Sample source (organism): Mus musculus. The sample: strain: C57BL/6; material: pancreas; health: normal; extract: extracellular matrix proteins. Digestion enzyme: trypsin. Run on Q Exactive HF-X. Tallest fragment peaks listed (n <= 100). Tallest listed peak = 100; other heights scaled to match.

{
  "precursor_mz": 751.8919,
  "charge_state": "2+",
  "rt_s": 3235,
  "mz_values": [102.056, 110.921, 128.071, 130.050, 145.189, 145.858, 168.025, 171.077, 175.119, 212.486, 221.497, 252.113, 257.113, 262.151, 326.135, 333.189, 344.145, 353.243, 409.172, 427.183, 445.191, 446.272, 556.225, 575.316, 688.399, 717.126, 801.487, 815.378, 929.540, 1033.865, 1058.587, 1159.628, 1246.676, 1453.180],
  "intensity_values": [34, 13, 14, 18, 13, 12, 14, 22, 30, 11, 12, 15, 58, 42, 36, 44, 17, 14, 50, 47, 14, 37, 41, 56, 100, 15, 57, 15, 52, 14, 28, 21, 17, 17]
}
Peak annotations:
175.119 y1
262.151 y2
333.189 y3
446.272 y4
575.316 y5
688.399 y6
801.487 y7
929.540 y8
1058.587 y9
1159.628 y10
1246.676 y11
128.071 b1
257.113 b2
344.145 b3
445.191 b4
815.378 b7
326.135 b3-H2O
427.183 b4-H2O
556.225 b5-H2O
102.056 immonium E
Hits:
1. [+27.9949]-VESTEQLIEIASR [90%]
Monoisotopic mass: 1501.7624 Da; Matched intensity: 76%; Source protein: Laminin subunit gamma-1 (Lamc1, P02468); Position in protein: 1136-1148; Protein's organism: Mus musculus; Observed mass: 1501.769 Da